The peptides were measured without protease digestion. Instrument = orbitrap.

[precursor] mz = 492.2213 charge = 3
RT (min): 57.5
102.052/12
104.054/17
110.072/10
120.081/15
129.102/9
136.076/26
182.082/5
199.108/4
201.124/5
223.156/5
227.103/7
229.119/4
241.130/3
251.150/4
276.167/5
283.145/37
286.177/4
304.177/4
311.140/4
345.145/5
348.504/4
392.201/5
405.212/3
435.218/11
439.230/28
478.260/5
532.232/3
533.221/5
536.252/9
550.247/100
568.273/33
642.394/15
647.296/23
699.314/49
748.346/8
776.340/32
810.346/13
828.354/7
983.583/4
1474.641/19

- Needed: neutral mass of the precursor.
  The expression (m/z − 1.00728) × 3 evaluates to 1473.642 Da.

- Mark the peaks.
  m/z 182.082: y1 +Y
m/z 439.230: y3 +TR
m/z 568.273: y4 +E
m/z 699.314: y5 +M
m/z 828.354: y6 +E
m/z 304.177: b2 +RF
m/z 435.218: b3 +M
m/z 550.247: b4 +D
m/z 647.296: b5 +P
m/z 776.340: b6 +E
m/z 810.346: y6-H2O
m/z 532.232: b4-H2O
m/z 533.221: b4-NH3
m/z 748.346: a6
m/z 1474.641: prec
m/z 199.108: PE-CO internal
m/z 227.103: PE internal
m/z 104.054: M immonium
m/z 120.081: F immonium
m/z 136.076: Y immonium

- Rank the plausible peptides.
  - RFMDPEMETRY [99%]

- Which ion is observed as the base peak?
  m/z 550.247 is due to b4, that is, the first 4 residues (RFMD), charge 1+.

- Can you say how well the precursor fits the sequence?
  The calculated m/z equals 492.2200; accordingly, the error equals +2.7 ppm.

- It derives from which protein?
  Adenylate cyclase type 3 (ADCY3, O60266), residues 614 to 624.